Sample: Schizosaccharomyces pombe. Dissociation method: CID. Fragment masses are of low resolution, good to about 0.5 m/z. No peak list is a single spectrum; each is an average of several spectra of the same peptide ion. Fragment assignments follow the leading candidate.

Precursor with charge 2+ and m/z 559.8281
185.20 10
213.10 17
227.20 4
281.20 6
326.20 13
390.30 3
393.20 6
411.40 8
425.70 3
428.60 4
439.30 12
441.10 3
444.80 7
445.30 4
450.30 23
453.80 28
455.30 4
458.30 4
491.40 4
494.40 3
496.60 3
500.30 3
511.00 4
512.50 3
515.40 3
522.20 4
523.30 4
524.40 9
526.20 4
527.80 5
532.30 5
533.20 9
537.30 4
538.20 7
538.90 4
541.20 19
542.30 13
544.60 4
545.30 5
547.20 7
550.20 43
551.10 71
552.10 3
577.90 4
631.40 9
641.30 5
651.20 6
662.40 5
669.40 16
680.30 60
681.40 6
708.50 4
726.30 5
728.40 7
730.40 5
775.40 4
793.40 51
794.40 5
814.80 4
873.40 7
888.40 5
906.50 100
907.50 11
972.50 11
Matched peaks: {"a2+": 185.20, "b2+": 213.10, "b3+": 326.20, "y3+": 393.20, "a4+": 411.40, "b4+": 439.30, "y4+": 450.30, "y8++": 453.80, "y5-H2O+": 533.20, "precursor-H2O++": 551.10, "b6+": 669.40, "y6+": 680.30, "y6+ M+1": 681.40, "b7-H2O+": 708.50, "y7-H2O+": 775.40, "y7+": 793.40, "y7+ M+1": 794.40, "b8+": 873.40, "y8-H2O+": 888.40, "y8+": 906.50, "y8+ M+1": 907.50, "b9+": 972.50}
Rank 1: LVILETGM(ox)VK (99%)
Molecular formula: C50H91N11O15S; Cleavages seen: 7 of 9